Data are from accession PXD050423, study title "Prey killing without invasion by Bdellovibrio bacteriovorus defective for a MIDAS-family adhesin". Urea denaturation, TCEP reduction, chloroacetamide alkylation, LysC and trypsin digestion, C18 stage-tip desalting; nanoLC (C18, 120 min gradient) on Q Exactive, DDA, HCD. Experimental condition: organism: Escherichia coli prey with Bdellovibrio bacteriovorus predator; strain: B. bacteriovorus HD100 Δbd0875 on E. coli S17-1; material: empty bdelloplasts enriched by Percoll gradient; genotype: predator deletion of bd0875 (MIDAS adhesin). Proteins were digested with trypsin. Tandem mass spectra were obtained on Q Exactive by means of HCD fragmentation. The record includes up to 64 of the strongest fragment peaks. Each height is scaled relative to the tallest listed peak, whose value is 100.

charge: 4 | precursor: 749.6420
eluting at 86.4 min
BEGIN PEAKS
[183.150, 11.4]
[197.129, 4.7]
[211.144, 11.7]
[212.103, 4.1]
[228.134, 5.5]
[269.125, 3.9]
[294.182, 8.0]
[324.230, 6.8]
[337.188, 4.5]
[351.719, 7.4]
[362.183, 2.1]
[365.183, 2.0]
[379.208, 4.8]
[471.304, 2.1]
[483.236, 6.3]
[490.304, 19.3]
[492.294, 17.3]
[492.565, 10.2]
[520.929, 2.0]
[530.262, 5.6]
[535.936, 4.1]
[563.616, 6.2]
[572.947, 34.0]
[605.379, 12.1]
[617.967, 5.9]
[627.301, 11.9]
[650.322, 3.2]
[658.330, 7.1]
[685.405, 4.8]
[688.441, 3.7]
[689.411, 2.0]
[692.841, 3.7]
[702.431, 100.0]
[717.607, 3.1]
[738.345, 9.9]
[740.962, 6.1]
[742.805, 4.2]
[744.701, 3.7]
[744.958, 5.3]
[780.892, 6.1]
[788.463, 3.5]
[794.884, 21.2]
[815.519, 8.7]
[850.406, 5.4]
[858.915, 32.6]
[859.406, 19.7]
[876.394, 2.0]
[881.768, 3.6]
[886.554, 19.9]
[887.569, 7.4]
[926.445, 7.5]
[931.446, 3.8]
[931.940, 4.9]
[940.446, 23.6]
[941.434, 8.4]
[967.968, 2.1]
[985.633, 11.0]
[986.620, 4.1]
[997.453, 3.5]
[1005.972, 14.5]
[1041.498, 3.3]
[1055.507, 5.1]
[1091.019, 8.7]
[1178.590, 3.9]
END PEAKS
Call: KGPLNNPADRDHC[Carbamidomethyl]IQYMVAIPLLFGR
Confidence: 0.99
Modified residues: carbamidomethylation on C13; Elemental formula: C133H211N39O36S2; Monoisotopic mass: 2994.5320 Da; Precursor mass error: +2.3 ppm; Bonds covered: 13 of 25; Precursor neutral mass: 2994.539 Da; Order not fixed by the main ion series: K1-D11, F24-R26
Identified fragments:
- 183.150: internal PL-CO
- 211.144: internal PL
- 212.103: internal NP
- 228.134: internal LN
- 324.230: internal IPL
- 351.719: y6 2+
- 362.183: y3-NH3
- 379.208: y3
- 492.294: y4
- 492.565: b13 3+
- 530.262: b14 3+
- 572.947: b15 3+
- 605.379: y5
- 627.301: b16 3+
- 658.330: b12 2+
- 685.405: y6-NH3
- 702.431: y6
- 738.345: b13 2+
- 794.884: b14 2+
- 815.519: y7
- 850.406: b15-NH3 2+
- 858.915: b15 2+
- 886.554: y8
- 931.446: b16-H2O 2+
- 931.940: b16-NH3 2+
- 940.446: b16 2+
- 985.633: y9
- 997.453: b17-NH3 2+
- 1005.972: b17 2+
- 1055.507: b18 2+
- 1091.019: b19 2+
- 1178.590: b11